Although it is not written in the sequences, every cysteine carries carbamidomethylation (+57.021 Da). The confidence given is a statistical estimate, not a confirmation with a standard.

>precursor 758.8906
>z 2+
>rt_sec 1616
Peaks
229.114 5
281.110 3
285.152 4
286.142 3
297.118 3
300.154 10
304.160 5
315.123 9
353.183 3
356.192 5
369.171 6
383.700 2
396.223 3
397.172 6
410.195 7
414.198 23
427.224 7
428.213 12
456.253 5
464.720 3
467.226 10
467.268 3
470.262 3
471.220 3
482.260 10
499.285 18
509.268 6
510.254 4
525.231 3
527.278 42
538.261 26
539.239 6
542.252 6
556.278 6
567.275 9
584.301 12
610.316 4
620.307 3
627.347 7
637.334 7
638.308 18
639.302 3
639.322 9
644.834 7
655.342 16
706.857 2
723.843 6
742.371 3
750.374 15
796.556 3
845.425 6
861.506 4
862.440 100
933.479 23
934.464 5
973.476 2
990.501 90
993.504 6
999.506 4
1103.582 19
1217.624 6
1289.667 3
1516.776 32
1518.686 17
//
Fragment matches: 304.16 -> y2 +RE | 467.23 -> y3 +Y | 538.26 -> y4 +A | 637.33 -> y5 +V | 862.44 -> y7 +PQ | 933.48 -> y8 +A | 990.50 -> y9 +G | 1103.58 -> y10 +I | 1217.62 -> y11 +N | 644.83 -> y12²⁺ +A | 229.11 -> b2 +VE | 300.15 -> b3 +A | 414.20 -> b4 +N | 527.28 -> b5 +I | 584.30 -> b6 +G | 655.34 -> b7 +A | 620.31 -> y5-NH3 | 845.43 -> y7-NH3 | 973.48 -> y9-NH3 | 397.17 -> b4-NH3 | 509.27 -> b5-H2O | 510.25 -> b5-NH3 | 567.28 -> b6-NH3 | 638.31 -> b7-NH3 | 499.29 -> a5 | 627.35 -> a7 | 750.37 -> precursor-NH3²⁺ | 1516.78 -> precursor | 356.19 -> ANIG internal | 396.22 -> APQV internal | 428.21 -> EANI internal
Possible sequences: {"VEANIGAPQVAYRE": 0.99}
PTMs: none
Formula: C66H105N19O22
Error: -1.0 ppm
Intensity explained: 77%
Backbone bonds with an ion: 10 of 13
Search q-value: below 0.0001
Protein: Elongation factor G (fusA, B8H414)
Residues whose order the peaks leave open: V1-E2, P8-Q9, R13-E14

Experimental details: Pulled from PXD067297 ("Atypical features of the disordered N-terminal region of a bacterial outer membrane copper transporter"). Taxon: Caulobacter vibrioides NA1000. Experimental condition: strain: NA1000; medium: PYE. Cleaved with trypsin. The measurements were made on timsTOF Pro.